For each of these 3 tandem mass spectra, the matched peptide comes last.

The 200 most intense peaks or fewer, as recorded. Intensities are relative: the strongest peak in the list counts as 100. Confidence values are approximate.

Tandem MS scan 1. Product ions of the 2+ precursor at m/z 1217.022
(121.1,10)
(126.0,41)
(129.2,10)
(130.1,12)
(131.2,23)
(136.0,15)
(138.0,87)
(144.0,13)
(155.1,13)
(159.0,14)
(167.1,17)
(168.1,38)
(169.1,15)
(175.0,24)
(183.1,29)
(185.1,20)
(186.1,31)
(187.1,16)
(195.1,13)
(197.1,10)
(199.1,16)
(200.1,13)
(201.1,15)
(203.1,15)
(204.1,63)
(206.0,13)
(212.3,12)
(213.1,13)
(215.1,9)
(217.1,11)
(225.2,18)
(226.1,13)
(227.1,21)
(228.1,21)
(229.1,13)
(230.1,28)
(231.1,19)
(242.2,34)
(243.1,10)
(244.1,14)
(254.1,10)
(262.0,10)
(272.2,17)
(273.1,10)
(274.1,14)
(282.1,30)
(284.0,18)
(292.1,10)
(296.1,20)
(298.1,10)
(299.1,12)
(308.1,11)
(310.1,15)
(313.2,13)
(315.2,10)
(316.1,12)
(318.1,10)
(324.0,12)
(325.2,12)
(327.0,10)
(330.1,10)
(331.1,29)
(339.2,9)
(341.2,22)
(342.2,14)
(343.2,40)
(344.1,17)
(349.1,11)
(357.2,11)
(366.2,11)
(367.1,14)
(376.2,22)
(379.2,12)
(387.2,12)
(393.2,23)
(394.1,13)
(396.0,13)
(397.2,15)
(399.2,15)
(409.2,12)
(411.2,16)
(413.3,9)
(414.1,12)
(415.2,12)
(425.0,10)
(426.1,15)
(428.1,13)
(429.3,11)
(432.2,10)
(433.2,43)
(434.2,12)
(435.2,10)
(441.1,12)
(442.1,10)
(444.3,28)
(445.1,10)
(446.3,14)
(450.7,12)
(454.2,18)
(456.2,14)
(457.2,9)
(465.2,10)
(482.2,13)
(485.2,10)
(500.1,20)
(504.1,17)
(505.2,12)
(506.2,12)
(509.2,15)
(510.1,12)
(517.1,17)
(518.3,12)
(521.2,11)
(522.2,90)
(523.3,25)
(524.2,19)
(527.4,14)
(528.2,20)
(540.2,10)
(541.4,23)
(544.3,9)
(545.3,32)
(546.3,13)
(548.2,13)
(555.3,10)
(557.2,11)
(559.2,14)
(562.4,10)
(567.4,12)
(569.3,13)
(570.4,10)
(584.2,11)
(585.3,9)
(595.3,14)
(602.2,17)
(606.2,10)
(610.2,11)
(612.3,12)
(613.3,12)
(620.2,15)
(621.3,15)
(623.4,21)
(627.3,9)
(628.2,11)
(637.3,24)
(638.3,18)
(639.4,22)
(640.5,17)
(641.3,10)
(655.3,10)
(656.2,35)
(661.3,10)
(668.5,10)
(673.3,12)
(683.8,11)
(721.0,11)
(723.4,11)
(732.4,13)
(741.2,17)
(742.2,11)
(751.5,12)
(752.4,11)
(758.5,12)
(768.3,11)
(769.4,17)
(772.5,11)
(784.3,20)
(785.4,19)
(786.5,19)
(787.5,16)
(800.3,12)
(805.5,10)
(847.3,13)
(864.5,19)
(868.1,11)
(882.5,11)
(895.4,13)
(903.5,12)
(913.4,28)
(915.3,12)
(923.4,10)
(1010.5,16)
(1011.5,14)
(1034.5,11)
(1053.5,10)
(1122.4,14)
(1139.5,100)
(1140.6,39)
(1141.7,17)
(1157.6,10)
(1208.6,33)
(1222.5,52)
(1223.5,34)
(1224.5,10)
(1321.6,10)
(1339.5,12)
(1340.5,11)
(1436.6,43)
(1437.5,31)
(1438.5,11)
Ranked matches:
- LQTTDNLLPMS[Phospho]PEEFDEMSR (near certain)
Observed mass: 2432.029 Da
Annotation: y1 175.0, b2-NH3 225.2, b2 242.2, a3 315.2, b3-H2O 325.2, b3 343.2, y3-NH3 376.2, y3 393.2, b4 444.3, b4 M+1 445.1, y4 522.2, y4 M+1 523.3, y5 637.3, b6-NH3 656.2, b6 673.3, b7-NH3 769.4, y6 784.3, b8-NH3 882.5, y7 913.4, y9 1139.5, y9 M+1 1140.6, y12-H3PO4 1436.6, y11 1437.5, y11 M+1 1438.5

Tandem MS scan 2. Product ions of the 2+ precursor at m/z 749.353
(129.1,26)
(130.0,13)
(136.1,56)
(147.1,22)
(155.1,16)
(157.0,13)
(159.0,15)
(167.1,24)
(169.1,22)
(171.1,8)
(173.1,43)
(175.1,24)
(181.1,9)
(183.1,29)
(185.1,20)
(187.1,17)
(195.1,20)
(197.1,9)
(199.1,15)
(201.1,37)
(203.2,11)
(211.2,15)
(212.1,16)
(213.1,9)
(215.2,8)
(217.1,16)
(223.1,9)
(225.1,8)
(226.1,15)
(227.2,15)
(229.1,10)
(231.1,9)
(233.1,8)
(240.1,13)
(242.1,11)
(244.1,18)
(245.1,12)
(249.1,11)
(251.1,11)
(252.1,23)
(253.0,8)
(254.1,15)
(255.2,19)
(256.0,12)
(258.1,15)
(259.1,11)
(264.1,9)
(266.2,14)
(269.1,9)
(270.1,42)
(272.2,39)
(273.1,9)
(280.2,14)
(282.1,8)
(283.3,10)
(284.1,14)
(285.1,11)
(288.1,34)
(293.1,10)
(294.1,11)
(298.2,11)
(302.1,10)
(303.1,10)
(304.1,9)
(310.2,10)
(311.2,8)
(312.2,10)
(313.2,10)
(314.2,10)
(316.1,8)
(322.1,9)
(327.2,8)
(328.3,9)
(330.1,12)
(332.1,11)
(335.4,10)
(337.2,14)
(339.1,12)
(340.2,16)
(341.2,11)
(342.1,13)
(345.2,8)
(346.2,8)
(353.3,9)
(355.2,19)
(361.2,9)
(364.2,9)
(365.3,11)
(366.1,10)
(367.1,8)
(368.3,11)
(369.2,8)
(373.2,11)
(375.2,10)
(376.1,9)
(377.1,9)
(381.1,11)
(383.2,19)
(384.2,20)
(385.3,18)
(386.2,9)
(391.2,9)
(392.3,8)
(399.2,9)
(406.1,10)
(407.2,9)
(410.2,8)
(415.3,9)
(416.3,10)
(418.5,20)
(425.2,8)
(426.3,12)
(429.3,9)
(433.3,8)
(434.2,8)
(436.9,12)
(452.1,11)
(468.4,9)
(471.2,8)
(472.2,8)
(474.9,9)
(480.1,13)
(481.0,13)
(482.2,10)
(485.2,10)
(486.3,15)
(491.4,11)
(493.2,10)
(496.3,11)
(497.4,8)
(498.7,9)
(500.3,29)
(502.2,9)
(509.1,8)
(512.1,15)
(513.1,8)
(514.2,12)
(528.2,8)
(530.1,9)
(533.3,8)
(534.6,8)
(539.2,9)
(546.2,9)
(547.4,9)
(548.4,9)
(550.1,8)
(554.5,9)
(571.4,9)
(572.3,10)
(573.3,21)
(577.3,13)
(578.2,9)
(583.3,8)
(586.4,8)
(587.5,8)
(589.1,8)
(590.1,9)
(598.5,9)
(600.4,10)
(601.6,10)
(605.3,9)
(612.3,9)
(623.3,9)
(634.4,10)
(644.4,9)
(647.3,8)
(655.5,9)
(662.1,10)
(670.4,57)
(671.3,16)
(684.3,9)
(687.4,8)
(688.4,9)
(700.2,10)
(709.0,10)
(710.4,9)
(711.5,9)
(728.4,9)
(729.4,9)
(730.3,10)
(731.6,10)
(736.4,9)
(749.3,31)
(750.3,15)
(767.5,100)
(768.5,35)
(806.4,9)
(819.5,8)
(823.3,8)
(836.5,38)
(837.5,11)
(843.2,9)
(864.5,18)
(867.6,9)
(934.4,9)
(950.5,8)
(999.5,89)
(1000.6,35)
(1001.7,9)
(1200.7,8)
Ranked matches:
- EASLYS[Phospho]PPSTLPR (near certain)
Observed mass: 1496.691 Da
Annotation: immonium Y 136.1, a2 173.1, y1 175.1, b2 201.1, b3-H2O 270.1, y2 272.2, b3 288.1, a4 373.2, b4-H2O 383.2, y3 385.3, y4 486.3, y5 573.3, y6 670.4, y6 M+1 671.3, b7-H3PO4 730.3, y7 767.5, y7 M+1 768.5, y8-H3PO4 836.5, y8-H3PO4 M+1 837.5, y8 934.4, y9-H3PO4 999.5, y9-H3PO4 M+1 1000.6

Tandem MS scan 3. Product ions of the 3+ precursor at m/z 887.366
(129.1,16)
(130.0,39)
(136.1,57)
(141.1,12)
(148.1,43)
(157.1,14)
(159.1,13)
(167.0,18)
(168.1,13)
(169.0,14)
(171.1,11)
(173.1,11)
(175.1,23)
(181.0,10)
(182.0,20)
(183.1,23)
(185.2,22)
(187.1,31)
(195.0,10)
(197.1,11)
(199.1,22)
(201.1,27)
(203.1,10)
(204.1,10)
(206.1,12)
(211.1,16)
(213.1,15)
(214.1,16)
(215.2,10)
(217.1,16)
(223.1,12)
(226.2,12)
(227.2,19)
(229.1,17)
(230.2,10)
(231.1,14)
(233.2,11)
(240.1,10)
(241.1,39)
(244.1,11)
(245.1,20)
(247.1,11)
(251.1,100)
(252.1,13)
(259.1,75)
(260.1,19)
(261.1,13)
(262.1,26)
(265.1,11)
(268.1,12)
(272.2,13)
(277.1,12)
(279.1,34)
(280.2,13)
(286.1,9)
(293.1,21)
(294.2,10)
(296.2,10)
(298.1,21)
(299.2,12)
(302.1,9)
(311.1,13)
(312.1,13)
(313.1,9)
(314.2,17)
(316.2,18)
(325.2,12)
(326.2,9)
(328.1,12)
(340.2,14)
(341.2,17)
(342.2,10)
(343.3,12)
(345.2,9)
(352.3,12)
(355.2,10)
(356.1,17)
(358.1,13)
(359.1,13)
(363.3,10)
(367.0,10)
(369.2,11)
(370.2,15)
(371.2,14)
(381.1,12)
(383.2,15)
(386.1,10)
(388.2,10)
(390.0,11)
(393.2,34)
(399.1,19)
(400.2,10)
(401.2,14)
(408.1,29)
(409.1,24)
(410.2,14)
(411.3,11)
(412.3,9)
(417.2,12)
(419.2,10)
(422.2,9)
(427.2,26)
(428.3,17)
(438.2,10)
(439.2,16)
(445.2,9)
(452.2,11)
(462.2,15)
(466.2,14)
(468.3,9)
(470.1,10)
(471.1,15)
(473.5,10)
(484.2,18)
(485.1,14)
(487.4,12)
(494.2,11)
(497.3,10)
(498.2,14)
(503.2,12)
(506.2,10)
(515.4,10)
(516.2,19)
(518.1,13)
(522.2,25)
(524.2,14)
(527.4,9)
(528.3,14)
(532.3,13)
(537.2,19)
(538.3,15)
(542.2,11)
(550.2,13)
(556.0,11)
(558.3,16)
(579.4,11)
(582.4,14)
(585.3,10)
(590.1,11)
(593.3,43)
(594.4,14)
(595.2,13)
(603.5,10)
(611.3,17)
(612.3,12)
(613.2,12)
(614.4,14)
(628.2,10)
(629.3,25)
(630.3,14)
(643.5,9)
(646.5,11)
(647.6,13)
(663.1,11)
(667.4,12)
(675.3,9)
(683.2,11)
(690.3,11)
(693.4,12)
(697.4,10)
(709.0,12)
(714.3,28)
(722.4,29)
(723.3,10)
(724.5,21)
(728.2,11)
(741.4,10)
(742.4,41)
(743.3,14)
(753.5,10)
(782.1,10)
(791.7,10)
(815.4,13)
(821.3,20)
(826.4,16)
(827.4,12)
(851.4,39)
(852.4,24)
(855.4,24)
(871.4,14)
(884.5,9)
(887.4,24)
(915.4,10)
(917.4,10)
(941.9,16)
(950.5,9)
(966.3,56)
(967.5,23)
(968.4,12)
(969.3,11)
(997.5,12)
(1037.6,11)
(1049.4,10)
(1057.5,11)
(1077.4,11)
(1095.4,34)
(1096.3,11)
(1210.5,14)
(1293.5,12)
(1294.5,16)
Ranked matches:
- LPSESDLLEGEVT[Phospho]DEDEEAEMSR (near certain)
Observed mass: 2659.076 Da
Annotation: y1 175.1, y2 262.1, b3 298.1, y3 393.2, b4 427.2, y4 522.2, y5 593.3, y5 M+1 594.4, b6-H2O 611.3, b6 629.3, b6 M+1 630.3, y6 722.4, y6 M+1 723.3, b7 742.4, b7 M+1 743.3, y7 851.4, y7 M+1 852.4, b8 855.4, y8 966.3, y8 M+1 967.5, y9 1095.4, y9 M+1 1096.3, y10 1210.5

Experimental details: The sample was obtained from Mus musculus. Mass spectrometer used: Orbitrap Fusion Lumos. Expect fragment mass errors of up to 0.5 m/z.